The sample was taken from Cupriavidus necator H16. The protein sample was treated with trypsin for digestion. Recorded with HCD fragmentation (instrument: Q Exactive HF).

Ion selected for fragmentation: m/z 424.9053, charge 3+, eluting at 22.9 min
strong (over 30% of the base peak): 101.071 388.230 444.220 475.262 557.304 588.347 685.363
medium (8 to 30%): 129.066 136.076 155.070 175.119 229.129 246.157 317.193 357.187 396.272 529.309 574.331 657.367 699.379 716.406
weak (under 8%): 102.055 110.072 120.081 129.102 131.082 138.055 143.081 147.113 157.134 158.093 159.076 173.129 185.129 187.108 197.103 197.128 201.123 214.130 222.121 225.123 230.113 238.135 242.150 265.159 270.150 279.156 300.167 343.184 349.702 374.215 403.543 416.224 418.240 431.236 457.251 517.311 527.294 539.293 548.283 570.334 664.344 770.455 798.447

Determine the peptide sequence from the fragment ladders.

Neutral precursor mass: 1271.694 Da, from m/z 424.9053 at charge 3+.

The y-ion series, read from the C-terminus, with a start of 19.018 (water plus a proton):
y1 175.119: +156.101 = R
y2 246.157: +71.038 = A
y3 317.193: +71.036 = A
y4 388.230: +71.037 = A
y5 475.262: +87.032 = S
y6 588.347: +113.085 = L/I
y7 716.406: +128.059 = Q
From the end of the y ladder to the whole peptide (MH+): 556.30 = a gap (residues unknown)

Reading from the N-terminal end, the b series starts at a proton (1.007):
b? 357.187: +356.180 = a gap (residues unknown)
b? 444.220: +87.033 = S
b? 557.304: +113.084 = L/I
b? 685.363: +128.059 = Q
b? 798.447: +113.084 = L/I

These steps get as far as <356.180>SLQLSAAAR, leaving the gaps open. L stands for leucine or isoleucine, which have the same mass.

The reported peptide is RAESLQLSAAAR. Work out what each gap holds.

RAE accounts for the 356.180 gap (calc. 356.181).
Calculated mass 1271.695 Da; observed 1271.694 Da.

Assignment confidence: near certain, 99%
Matched peaks: 175.12 is y_1+, 246.16 is y_2+, 317.19 is y_3+, 388.23 is y_4+, 475.26 is y_5+, 238.14 is y_5++, 588.35 is y_6+, 716.41 is y_7+, 357.19 is b_3+, 444.22 is b_4+, 557.30 is b_5+, 279.16 is b_5++, 685.36 is b_6+, 343.18 is b_6++, 798.45 is b_7+, 158.09 is y_1-NH3+, 229.13 is y_2-NH3+, 300.17 is y_3-NH3+, 457.25 is y_5-H2O+, 570.33 is y_6-H2O+, 699.38 is y_7-NH3+, 349.70 is y_7-H2O++, 539.29 is b_5-H2O+, 270.15 is b_5-H2O++, 416.22 is a_4+, 529.31 is a_5+, 657.37 is a_6+, 770.46 is a_7+, 131.08 is internal SA-CO, 143.08 is internal AA, 159.08 is internal SA, 173.13 is internal SL-CO, 201.12 is internal SL, 230.11 is internal SAA, 242.15 is internal LQ, 101.07 is immonium Q, 102.06 is immonium E